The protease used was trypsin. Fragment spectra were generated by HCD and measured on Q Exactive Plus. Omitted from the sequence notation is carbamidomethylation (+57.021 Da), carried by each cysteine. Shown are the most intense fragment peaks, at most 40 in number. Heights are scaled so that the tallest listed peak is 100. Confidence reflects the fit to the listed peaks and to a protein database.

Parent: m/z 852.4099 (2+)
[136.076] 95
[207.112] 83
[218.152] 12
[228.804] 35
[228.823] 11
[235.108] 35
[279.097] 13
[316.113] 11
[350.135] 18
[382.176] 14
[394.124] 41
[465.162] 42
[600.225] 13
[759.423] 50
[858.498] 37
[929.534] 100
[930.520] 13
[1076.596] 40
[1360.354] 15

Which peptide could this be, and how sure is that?
AYDDYFAVAEDLIAK
Estimated confidence: secure, 99%

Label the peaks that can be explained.
y9+ 929.534, imm Y 136.076, a2+ 207.112, y7+ 759.423, b4+ 465.162, int YDD 394.124, y10+ 1076.596, y8+ 858.498, b2+ 235.108, b3+ 350.135, int YFA 382.176, int YD 279.097, y2+ 218.152, int AED 316.113

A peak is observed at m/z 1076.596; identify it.
That peak, m/z 1076.596, is y10+: the last 10 residues (FAVAEDLIAK), charge 1+.

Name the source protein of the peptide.
Prolyl endopeptidase family (CCNA_03801, A0A0H3CCK4), residues 583 to 597.